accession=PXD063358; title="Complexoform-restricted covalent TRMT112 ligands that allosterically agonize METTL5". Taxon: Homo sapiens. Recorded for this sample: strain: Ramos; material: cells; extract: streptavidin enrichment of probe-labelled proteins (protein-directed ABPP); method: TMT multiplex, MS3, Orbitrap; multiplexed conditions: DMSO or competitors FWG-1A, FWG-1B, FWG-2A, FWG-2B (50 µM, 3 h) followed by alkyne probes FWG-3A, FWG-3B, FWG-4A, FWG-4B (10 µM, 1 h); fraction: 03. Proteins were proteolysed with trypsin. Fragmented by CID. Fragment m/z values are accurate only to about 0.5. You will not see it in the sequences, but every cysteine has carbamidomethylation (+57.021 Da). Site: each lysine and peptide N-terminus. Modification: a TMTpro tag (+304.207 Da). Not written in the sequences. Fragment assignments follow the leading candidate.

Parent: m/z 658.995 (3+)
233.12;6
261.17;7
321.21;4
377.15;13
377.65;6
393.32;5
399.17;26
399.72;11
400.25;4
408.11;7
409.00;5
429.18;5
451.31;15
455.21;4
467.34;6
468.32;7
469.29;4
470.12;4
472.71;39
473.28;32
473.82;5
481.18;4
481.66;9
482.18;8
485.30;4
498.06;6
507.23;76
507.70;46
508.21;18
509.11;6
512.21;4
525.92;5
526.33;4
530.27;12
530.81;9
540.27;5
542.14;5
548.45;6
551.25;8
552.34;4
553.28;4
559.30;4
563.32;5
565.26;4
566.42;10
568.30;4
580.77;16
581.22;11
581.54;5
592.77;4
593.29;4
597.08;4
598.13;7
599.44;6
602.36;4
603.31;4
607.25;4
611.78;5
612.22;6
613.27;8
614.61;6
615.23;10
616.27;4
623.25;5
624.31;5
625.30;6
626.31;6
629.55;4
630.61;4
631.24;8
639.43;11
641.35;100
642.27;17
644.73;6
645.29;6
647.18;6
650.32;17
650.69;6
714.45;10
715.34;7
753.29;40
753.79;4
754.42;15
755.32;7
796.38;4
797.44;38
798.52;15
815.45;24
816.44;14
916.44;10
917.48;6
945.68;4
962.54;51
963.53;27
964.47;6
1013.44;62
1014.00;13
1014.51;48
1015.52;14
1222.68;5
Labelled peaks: 507.23 = y8++; 1013.44 = y8; 962.54 = b5; 753.29 = y6; 797.44 = b4-H2O; 963.53 = b5 13C; 815.45 = b4 or b10++; 580.77 = y9++; 798.52 = b4-H2O 13C; 377.15 = y6++; 530.27 = b6++; 714.45 = b3; 916.44 = y7; 615.23 = b2; 631.24 = y10++; 468.32 = b1; 917.48 = y7 13C; 1222.68 = b7; 616.27 = b2 13C
Putative IDs:
* YFVTFPYPYM[Oxidation]NGR (99%)
Formula: C89[13C]7H132N18[15N]2O23S; Bond coverage: 7 of 12; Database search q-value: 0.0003; Taxon: Homo sapiens; Measured neutral mass: 1973.963 Da; Order not fixed by the main ion series: P8-R13